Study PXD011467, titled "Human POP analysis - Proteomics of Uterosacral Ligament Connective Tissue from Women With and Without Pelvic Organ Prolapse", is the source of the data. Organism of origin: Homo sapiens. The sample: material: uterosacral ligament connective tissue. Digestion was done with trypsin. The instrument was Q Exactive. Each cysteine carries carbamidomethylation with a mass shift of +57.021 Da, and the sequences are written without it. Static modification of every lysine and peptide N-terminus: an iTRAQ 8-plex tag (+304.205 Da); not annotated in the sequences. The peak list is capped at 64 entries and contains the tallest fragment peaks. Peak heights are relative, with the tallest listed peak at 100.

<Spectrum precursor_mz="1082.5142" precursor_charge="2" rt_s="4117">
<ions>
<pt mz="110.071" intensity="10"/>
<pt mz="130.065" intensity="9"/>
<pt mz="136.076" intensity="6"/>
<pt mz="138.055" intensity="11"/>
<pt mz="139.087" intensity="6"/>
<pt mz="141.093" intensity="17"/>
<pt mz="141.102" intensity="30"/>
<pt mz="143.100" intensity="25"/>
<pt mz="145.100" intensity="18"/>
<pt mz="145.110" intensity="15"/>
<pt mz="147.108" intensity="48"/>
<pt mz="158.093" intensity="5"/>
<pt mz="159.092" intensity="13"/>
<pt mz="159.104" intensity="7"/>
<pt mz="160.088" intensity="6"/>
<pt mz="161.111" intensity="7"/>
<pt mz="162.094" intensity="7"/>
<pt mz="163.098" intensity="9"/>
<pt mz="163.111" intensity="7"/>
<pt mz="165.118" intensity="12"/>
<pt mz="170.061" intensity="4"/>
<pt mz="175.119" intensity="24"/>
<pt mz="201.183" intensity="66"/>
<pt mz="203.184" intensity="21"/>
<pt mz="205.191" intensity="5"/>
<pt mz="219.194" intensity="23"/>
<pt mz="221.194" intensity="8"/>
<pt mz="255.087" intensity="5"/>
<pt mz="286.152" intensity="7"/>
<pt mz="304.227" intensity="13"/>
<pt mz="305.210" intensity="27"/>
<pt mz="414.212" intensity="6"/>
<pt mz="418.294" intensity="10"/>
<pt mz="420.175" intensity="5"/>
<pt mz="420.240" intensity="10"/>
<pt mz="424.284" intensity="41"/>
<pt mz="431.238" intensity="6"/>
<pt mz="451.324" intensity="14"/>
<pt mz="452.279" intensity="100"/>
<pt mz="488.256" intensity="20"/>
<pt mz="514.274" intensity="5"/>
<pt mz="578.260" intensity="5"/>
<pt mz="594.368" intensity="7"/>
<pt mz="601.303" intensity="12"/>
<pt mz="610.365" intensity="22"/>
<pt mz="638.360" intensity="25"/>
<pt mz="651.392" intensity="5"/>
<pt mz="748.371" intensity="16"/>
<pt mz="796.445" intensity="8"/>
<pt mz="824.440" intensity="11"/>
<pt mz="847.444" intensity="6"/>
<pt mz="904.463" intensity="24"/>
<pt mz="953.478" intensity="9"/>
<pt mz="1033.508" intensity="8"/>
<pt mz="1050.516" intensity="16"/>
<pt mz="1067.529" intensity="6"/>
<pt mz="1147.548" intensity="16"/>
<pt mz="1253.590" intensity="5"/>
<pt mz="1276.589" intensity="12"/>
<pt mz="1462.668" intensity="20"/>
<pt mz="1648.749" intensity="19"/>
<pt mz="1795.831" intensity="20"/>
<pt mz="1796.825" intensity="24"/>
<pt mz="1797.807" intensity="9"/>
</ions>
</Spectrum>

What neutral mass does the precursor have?
2163.014 Da; that is (m/z − 1.00728) times 2.

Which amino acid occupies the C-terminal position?
R = arginine.

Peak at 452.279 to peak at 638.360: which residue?
The observed gap, 186.081, agrees with the residue mass of tryptophan (W), 186.079.

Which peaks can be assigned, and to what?
175.119 is y1 +R | 431.238 is y3 +QQ | 578.260 is y4 +M(+15.99) | 452.279 is b1 +F | 638.360 is b2 +W | 824.440 is b3 +W | 953.478 is b4 +E | 1067.529 is b5 +N | 1253.590 is b7 +EG | 158.093 is y1-17 | 286.152 is y2-17 | 414.212 is y3-17 | 514.274 is y4-64 | 601.303 is y5-64 | 748.371 is y6-64 | 847.444 is y7-64 | 904.463 is y8-64 | 1033.508 is y9-64 | 1147.548 is y10-64 | 1276.589 is y11-64 | 1462.668 is y12-64 | 1648.749 is y13-64 | 1050.516 is b5-17 | 424.284 is a1 | 610.365 is a2 | 796.445 is a3 | 159.092 is W immonium

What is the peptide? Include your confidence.
#1 FWWENEGVFSM(+15.99)QQR: 99%

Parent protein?
Myeloperoxidase (MPO, P05164), residues 678 to 691.